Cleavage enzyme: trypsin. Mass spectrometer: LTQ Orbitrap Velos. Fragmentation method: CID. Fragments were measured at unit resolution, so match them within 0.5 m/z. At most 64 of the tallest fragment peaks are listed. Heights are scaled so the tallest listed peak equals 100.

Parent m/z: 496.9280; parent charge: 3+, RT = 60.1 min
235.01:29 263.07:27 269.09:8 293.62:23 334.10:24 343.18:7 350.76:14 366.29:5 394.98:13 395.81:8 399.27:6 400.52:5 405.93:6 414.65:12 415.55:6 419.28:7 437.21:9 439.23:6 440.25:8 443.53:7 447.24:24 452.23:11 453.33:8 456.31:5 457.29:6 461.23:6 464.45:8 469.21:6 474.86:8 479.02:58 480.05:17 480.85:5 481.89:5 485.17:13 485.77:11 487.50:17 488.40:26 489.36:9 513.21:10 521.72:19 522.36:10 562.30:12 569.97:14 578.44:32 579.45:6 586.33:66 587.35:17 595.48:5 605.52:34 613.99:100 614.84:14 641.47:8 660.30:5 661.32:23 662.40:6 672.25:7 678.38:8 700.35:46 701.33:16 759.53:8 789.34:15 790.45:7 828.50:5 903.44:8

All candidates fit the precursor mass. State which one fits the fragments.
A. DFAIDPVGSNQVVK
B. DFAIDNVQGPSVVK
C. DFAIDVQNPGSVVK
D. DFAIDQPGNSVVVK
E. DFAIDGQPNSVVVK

Pick C, DFAIDVQNPGSVVK.

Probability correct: 99%
Interpreted peaks: y12++ at 613.99 | y6 at 586.33 | y7 at 700.35 | y11++ at 578.44 | a2 at 235.01 | b2 at 263.07 | b4 at 447.24 | b3 at 334.10 | b6 at 661.32 | y6++ at 293.62 | y10++ at 521.72 | y6 isotope at 587.35 | y7 isotope at 701.33 | b7 at 789.34 | y7++ at 350.76 | y8++ at 414.65 | b5 at 562.30 | b8++ at 452.23 | b8 at 903.44 | y9++ at 464.45 | b7 isotope at 790.45 | b6 isotope at 662.40 | y8 at 828.50